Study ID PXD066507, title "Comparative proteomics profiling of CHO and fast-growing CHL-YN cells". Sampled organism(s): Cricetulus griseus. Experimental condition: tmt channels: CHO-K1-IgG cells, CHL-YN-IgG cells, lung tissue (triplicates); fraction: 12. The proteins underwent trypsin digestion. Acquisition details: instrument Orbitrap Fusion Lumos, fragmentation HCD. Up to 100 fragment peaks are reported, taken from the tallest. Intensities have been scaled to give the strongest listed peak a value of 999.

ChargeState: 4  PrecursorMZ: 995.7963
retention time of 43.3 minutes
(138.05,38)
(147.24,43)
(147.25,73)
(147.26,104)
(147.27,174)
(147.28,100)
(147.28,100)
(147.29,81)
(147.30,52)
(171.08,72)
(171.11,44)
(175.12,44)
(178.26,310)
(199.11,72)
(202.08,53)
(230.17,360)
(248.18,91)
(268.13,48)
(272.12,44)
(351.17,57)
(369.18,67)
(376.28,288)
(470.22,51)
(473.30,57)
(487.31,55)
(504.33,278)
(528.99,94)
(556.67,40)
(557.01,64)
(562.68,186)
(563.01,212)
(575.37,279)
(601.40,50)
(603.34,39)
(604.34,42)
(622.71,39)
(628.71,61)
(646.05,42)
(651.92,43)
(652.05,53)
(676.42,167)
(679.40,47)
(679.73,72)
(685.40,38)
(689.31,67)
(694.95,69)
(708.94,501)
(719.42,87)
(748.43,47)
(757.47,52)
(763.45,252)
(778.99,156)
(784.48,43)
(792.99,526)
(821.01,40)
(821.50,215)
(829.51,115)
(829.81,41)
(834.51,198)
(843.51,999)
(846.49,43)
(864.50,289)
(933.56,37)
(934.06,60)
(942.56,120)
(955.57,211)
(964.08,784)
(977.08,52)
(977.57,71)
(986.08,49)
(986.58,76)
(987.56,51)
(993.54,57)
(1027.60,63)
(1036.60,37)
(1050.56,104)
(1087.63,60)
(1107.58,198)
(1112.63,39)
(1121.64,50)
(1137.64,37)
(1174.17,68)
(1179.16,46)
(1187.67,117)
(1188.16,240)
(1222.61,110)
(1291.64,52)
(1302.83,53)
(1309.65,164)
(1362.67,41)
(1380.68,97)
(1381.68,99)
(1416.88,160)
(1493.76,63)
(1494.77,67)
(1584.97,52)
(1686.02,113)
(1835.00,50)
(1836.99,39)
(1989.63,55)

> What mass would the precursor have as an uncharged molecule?
Computed: 3979.156 Da. Method: (m/z − 1.00728) × 4.

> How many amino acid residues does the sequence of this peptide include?
30 residues in total.

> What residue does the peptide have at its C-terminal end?
The residue is lysine (K).

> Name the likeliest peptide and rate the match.
[TMT6plex]-K[TMT6plex]K[TMT6plex]QETNPATPTSTTSNILASDGGETSTAQK[TMT6plex]
Estimated probability: 0.99

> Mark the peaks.
b9++ = 843.51; b8++ = 792.99; b6++ = 708.94; whole tag = 230.17; y6 = 864.50; y1 = 376.28; y3 = 575.37; y2 = 504.33; y5 = 763.45; b16++ M+1 = 1188.16; b9+++ M+1 = 563.01; b9-H2O++ = 834.51; y9 = 1107.58; b9+++ = 562.68; y4 = 676.42; y11 = 1309.65; b6 = 1416.88; b11++ = 942.56; b16++ = 1187.67; b9 = 1686.02; y10 = 1222.61; y8 = 1050.56; y26-NH3++ = 1381.68; y12 = 1380.68; b8+++ = 528.99; b12++ M+1 = 986.58; internal TP = 199.11; b12-H2O++ M+1 = 977.57; y13 M+1 = 1494.77; b13-H2O++ = 1027.60; y13 = 1493.76; b11+++ = 628.71; b11-H2O++ M+1 = 934.06; y7 = 993.54; y2-NH3 = 487.31; b5 = 1302.83; internal SN = 202.08; b7++ = 757.47; b8 = 1584.97; y11-H2O = 1291.64; b12-H2O++ = 977.08; b15-H2O++ = 1121.64; b4++ = 601.40; b12++ = 986.08; internal TP-CO = 171.11; y6-H2O = 846.49; b5++ = 651.92; b8-NH3++ = 784.48; y12-H2O = 1362.67; b17+++ = 829.81; b11-H2O++ = 933.56; b13++ = 1036.60